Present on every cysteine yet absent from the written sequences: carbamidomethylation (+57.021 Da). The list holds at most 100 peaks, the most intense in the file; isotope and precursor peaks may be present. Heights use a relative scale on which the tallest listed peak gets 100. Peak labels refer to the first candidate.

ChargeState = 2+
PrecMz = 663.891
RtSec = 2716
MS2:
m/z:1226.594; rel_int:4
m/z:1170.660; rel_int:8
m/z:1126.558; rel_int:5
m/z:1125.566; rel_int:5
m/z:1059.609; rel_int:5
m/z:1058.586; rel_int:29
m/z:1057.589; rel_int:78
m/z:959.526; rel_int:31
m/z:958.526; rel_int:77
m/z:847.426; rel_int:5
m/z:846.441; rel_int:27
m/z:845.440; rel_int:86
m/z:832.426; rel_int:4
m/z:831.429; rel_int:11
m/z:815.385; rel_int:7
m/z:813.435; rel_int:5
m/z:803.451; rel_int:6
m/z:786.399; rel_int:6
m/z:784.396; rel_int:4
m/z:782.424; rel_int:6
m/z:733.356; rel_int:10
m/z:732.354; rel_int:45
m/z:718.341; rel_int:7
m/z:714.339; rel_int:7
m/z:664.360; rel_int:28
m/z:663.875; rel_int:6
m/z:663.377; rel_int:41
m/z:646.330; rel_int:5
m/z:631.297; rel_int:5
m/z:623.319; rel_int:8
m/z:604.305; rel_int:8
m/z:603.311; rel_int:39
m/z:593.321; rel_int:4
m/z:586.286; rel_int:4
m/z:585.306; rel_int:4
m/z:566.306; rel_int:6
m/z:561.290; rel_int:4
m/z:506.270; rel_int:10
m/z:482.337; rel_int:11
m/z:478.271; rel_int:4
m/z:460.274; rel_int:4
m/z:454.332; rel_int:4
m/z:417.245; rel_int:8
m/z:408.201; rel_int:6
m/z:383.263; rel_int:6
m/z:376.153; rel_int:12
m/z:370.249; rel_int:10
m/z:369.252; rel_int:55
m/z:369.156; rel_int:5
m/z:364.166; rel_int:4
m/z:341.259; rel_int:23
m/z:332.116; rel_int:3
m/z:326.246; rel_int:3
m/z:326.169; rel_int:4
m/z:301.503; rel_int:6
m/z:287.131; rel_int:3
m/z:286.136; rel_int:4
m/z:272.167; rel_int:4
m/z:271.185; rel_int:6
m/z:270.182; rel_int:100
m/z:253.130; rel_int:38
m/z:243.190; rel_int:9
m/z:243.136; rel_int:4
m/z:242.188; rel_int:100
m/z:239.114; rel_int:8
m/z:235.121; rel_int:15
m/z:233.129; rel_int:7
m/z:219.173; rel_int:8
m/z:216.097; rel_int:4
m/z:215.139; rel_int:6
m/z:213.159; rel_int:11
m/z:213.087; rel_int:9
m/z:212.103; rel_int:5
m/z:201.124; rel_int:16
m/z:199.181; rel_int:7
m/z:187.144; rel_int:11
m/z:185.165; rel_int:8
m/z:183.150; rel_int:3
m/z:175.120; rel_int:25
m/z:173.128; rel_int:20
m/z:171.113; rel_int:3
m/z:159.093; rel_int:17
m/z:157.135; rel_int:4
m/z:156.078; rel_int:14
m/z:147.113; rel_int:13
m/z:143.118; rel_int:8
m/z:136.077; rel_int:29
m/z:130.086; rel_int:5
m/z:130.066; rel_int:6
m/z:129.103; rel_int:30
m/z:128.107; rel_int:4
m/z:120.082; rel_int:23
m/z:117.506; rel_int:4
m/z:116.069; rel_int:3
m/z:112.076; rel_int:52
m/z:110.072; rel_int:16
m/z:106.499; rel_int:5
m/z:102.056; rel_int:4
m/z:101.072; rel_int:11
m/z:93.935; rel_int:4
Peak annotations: 175.120 y1 +R, 417.245 y3 +LE, 603.311 y5 +GE, 732.354 y6 +E, 845.440 y7 +L, 958.526 y8 +I, 1057.589 y9 +V, 1170.660 y10 +L, 270.182 b2 +K(+27.99)L, 369.252 b3 +V, 482.337 b4 +I, 585.306 y5-H2O, 586.286 y5-NH3, 714.339 y6-H2O, 129.103 a1, 242.188 a2, 341.259 a3, 185.165 LV-CO internal, 213.159 LV internal, 215.139 LE-CO internal, 243.136 LE internal, 326.246 LVI internal, 102.056 Imm-E, 243.190 a2 M+1, 271.185 b2 M+1, 733.356 y6 M+1, 846.441 y7 M+1, 959.526 y8 M+1, 1058.586 y9 M+1
Proposed peptide: K(+27.99)LVILEGELER
Match confidence: 0.90
Modified residues: formylation on K1; Calculated mass: 1325.7555 Da; Share of listed intensity explained: 56%; Measured neutral mass: 1325.767 Da

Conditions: Organism(s): Homo sapiens. The sample: material: kidney biopsy, formalin-fixed paraffin-embedded; clinical group: focal segmental glomerulosclerosis (children). Protein digestion was performed with trypsin. Fragmentation was carried out by HCD, with Q Exactive HF as the instrument.